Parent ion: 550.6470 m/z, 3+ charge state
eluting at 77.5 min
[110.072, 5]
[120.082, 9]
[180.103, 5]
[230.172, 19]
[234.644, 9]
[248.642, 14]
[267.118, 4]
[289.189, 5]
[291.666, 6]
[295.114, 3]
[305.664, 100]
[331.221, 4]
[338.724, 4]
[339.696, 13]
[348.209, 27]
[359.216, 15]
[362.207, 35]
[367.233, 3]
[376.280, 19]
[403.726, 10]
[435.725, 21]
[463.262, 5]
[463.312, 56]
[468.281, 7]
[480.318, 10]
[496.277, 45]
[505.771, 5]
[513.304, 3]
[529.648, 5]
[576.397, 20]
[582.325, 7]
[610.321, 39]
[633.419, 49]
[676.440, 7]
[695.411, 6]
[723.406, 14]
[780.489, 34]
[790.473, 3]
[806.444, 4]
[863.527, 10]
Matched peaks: y(1) at 376.280; y(2) at 463.312; y(3) at 576.397; y(4) at 633.419; y(5) at 780.489; b(1) at 359.216; b(2) at 496.277; b(2) 2+ at 248.642; b(3) at 610.321; b(3) 2+ at 305.664; b(4) at 723.406; b(4) 2+ at 362.207; b(5) 2+ at 435.725; y(6)-CH4SO at 863.527; b(5)-CH4SO at 806.444; a(1) at 331.221; a(2) at 468.281; a(3) at 582.325; a(4) at 695.411; int. M[Oxidation]F-CO at 267.118; int. M[Oxidation]F at 295.114; immonium H at 110.072; immonium F at 120.082; tag ion at 230.172
Best match: [TMT6plex]-EHNLM[Oxidation]FGLSK[TMT6plex] (near certain, 99%)
Molecular formula: C68[13C]8H122N16[15N]2O20S
Precursor mass error: +10.8 ppm
Matched intensity: 82%
Backbone bonds with an ion: 9 of 9
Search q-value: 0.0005

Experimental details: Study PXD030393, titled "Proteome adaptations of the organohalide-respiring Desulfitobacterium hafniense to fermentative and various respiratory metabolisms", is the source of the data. The sample was prepared from Desulfitobacterium hafniense DCB-2. Experimental condition: strain: DCB-2; material: cells; extract: OFF-Gel peptide fraction; fraction: 09. The protease used was trypsin. Fragmentation by HCD; spectra measured on Orbitrap Fusion Lumos.